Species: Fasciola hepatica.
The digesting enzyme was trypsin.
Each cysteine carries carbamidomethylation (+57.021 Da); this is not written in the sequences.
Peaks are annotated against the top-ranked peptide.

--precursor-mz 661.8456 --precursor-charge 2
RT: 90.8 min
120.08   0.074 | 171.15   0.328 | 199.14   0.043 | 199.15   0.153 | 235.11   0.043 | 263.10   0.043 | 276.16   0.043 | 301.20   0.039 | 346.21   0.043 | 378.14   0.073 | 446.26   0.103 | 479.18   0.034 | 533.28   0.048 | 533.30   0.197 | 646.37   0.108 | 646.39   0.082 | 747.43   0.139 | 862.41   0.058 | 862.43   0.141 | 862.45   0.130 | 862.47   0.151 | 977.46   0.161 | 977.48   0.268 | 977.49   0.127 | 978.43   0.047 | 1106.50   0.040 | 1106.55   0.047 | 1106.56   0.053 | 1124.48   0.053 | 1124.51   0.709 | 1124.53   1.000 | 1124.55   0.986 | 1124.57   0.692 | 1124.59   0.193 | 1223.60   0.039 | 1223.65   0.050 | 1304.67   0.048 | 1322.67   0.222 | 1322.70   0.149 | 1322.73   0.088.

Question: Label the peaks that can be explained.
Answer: 276.16 y2 +EK, 446.26 y4 +GL, 533.30 y5 +S, 646.37 y6 +L, 747.43 y7 +T, 862.45 y8 +D, 977.48 y9 +D, 1124.55 y10 +F, 1223.60 y11 +V, 199.15 b2 +VV, 346.21 b3 +F, 1106.55 y10-H2O, 171.15 a2, 479.18 internal-FDDT, 120.08 imm. F

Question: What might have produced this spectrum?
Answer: VVFDDTLSGLEK
Estimated probability: 99%

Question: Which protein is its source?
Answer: Solute carrier family 12 member 9 (D915_006374, A0A4E0R7B2), residues 481 to 492.

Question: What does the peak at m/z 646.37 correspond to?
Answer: The ion at m/z 646.37 is y6, corresponding to the last 6 residues (LSGLEK), charge 1+.